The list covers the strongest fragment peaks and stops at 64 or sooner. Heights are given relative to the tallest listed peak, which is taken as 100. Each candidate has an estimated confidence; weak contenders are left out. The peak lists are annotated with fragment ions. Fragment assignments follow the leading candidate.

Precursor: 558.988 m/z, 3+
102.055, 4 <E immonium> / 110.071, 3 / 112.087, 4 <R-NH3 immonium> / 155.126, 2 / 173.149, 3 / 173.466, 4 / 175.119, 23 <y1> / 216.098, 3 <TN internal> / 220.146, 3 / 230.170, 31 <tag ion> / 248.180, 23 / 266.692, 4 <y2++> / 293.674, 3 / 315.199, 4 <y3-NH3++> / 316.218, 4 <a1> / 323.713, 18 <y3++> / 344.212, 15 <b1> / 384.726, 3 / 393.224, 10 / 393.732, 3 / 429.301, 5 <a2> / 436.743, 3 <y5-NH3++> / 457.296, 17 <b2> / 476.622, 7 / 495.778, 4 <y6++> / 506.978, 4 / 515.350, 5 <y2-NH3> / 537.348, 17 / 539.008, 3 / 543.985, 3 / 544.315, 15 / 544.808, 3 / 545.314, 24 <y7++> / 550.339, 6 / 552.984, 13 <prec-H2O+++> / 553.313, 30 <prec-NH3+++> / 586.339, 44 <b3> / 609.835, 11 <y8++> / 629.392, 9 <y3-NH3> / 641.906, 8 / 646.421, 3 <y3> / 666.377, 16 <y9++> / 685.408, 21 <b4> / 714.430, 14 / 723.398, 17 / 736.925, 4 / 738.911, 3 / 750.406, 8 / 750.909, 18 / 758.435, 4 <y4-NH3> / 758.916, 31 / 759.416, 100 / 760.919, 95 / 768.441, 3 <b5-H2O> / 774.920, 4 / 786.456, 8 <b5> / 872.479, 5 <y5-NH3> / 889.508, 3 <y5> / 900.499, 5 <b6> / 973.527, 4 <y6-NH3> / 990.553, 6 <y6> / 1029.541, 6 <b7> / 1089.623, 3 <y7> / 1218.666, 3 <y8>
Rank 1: [TMT6plex]-NIEVTNENK[TMT6plex]R
Conf.: secure
Modified residues: a TMT 6/10/11-plex tag on the N-terminus and a TMT 6/10/11-plex tag on K9
Chemical formula: C65[13C]8H125N19[15N]2O23
Protein: E3 ubiquitin-protein ligase RSP5 (RSP5, G0S9J5)

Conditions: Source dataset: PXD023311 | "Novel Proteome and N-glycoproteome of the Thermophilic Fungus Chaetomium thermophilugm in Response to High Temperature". This sample is of Thermochaetoides thermophila origin. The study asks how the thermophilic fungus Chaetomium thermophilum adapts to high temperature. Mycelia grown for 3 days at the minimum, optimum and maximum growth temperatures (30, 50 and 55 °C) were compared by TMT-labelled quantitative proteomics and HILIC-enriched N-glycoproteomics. Sample details: strain: CGMCC 3.17990; material: mycelium; medium: CCM medium; time: 3 days growth; temperature: 30, 50 and 55 °C mixed in one TMT set; fraction: 18. Digest: trypsin. How were the spectra acquired? On Q Exactive Plus, using HCD.